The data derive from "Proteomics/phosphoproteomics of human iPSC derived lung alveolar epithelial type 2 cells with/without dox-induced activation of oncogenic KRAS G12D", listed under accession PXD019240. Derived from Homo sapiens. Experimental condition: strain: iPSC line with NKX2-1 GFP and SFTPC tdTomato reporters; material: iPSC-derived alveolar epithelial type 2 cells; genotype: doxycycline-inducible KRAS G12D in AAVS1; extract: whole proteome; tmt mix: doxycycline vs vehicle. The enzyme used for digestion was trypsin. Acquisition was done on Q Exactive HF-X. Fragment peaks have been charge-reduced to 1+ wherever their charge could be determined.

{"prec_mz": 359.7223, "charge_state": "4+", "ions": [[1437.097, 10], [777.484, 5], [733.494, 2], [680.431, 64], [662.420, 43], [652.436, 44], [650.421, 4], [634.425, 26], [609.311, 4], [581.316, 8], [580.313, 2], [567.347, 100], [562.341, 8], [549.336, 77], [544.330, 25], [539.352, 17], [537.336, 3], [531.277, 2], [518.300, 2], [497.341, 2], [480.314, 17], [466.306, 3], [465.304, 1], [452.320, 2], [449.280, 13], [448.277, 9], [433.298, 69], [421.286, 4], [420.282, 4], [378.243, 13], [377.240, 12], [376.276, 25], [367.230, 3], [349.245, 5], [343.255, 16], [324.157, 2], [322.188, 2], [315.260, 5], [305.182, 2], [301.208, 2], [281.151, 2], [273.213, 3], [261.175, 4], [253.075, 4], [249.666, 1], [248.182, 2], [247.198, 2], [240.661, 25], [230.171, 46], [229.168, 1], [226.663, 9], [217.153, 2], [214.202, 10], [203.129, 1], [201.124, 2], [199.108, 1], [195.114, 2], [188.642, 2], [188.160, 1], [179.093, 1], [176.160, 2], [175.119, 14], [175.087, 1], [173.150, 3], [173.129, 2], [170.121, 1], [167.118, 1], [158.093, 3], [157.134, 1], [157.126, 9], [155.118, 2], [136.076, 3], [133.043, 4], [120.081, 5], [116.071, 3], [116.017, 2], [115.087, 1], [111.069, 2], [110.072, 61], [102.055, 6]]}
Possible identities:
1) [TMT6plex]-IHSLPPEGK[TMT6plex]: 99%
Modified residues: a TMT 6/10/11-plex tag on the N-terminus and a TMT 6/10/11-plex tag on K9; Formula: C60[13C]8H112N14[15N]2O17; Precursor error: +0.0 ppm; Explained intensity: 74%; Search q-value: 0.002; Protein: Cytochrome c oxidase subunit 8A, mitochondrial (COX8A, P10176); Location: 26-34; Organism: Homo sapiens; Residues whose order the peaks leave open: none
Interpreted peaks: y_1 at 376.28, y_1++ at 188.64, y_2 at 433.30, y_2++ at 217.15, y_3 at 562.34, b_1 at 343.26, b_2 at 480.31, b_2++ at 240.66, b_3 at 567.35, b_4 at 680.43, b_5 at 777.48, y_3-H2O at 544.33, b_3-H2O at 549.34, b_4-H2O at 662.42, a_1 at 315.26, a_2 at 452.32, a_3 at 539.35, a_4 at 652.44, int. PP-CO at 167.12, int. SL-CO at 173.13, int. PP at 195.11, int. SL at 201.12, int. PPE at 324.16, immonium E at 102.06, immonium H at 110.07, tag ion at 230.17